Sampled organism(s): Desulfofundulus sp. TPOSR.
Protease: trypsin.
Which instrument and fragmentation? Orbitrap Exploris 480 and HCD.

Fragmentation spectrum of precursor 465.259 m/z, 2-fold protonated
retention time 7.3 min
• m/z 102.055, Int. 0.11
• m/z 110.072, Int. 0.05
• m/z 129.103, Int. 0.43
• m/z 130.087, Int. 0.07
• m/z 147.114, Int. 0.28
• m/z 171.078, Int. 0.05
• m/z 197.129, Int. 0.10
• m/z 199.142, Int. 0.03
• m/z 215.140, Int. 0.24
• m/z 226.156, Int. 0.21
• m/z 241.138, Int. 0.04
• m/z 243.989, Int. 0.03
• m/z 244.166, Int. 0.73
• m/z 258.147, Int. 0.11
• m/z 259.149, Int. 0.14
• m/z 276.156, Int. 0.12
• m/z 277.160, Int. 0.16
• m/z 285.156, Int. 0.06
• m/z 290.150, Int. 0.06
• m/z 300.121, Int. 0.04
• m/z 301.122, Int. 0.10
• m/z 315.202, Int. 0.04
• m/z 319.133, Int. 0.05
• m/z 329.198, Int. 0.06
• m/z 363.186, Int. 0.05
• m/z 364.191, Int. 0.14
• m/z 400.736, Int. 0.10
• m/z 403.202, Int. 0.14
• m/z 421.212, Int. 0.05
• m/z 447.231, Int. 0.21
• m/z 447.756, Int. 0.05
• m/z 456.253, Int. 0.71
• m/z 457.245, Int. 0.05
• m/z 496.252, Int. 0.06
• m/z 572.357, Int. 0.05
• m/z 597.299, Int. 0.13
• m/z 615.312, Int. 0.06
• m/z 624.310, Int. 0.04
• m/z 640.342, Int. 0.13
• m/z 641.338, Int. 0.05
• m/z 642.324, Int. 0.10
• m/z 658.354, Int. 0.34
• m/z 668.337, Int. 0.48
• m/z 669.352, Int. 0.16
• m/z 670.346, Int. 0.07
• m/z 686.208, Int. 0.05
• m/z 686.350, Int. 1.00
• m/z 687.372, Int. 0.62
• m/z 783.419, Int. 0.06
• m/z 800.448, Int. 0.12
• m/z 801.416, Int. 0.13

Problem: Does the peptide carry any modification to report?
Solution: No, there is none to report.

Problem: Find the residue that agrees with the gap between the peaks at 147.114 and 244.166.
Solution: Difference 97.052, in line with proline (P) (residue mass 97.053).

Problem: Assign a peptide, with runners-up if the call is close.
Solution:
  EIDRTAPK - firm

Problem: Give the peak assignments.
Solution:
  686.350 b6
  244.166 y2
  456.253 precursor-H2O^2
  687.372 y6
  668.337 b6-H2O
  129.103 y1-H2O
  658.354 a6
  147.114 y1
  215.140 a2
  226.156 y2-H2O
  597.299 b5-H2O
  800.448 y7
  102.055 a1
  400.736 y7^2
  670.346 y6-NH3
  130.087 y1-NH3
  615.312 b5
  496.252 b4-H2O
  572.357 y5
  315.202 y3

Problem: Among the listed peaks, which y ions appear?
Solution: y1, y2, y3, y5, y6 and y7.